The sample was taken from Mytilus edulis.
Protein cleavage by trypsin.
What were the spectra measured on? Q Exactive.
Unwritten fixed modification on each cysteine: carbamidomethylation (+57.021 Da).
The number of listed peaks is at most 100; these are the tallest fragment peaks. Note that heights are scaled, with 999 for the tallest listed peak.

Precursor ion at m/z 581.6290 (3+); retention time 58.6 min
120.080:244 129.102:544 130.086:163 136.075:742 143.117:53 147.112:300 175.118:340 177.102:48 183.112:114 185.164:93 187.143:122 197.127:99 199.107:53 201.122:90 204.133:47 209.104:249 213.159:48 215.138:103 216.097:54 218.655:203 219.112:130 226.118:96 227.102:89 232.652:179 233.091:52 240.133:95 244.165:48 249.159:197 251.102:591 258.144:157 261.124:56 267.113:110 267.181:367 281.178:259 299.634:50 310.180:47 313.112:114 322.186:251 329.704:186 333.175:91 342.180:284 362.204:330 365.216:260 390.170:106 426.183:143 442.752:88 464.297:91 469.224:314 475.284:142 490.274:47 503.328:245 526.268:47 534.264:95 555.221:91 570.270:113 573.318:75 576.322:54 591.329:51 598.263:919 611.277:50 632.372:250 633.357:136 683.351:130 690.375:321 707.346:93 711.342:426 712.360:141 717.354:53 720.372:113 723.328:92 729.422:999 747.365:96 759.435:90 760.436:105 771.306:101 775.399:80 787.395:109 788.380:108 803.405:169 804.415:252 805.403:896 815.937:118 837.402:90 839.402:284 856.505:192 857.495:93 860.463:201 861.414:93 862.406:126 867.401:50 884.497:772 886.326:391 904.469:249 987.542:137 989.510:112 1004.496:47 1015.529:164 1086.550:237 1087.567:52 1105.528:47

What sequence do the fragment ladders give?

The 3+ precursor ion, m/z 581.6290, has neutral mass 1741.865 Da.

y-ion ladder, read starting at the C-terminus, from H2O plus a proton (19.018):
y1 147.112: +128.094 = K
y3 362.204: +215.092 = possibly N + T, or Q + S (order not shown)
y4 475.284: +113.080 = L/I
y6 633.357: +158.073 = possibly A + S, or G + T (order not shown)
y7 690.375: +57.018 = G
y8 805.403: +115.028 = a gap consistent with D
y9 904.469: +99.066 = V
From the last y ion up to MH+: 838.40 = an unread stretch

Starting from a proton (1.007), the b series reads from the N-terminus:
b2 209.104: +208.097 = possibly A + H (order not shown)
b3 322.186: +113.082 = L/I
b4 469.224: +147.038 = M(+15.99)
b5 598.263: +129.039 = E
b6 711.342: +113.079 = L/I
b7 839.402: +128.060 = Q

These steps get as far as {208.097}LM(ox)ELQV{115.028}G{158.073}L{215.092}K, leaving the gaps open. I and L are not distinguished.

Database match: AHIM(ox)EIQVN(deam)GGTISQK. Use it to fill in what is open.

208.097 = AH (calculated 208.096)
115.028 = N(deam) (calculated 115.027)
158.073 = GT (calculated 158.069)
215.092 = SQ (calculated 215.091)
Peptide mass: 1741.867 Da (calculated).

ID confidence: 0.99
Fragment annotation:
m/z 129.10: y1-H2O+
m/z 130.09: y1-NH3+
m/z 147.11: y1+
m/z 209.10: b2+
m/z 216.10: int. GGT
m/z 258.14: y2-NH3+
m/z 299.63: b5++
m/z 322.19: b3+
m/z 362.20: y3+
m/z 390.17: int. IM(ox)E
m/z 469.22: b4+
m/z 475.28: y4+
m/z 534.26: b5-CH4SO+
m/z 570.27: a5+
m/z 573.32: y11++
m/z 598.26: b5+
m/z 633.36: y6+
m/z 683.35: a6+
m/z 690.38: y7+
m/z 711.34: b6+
m/z 787.40: y8-H2O+
m/z 788.38: y8-NH3+
m/z 805.40: y8+
m/z 839.40: b7+
m/z 904.47: y9+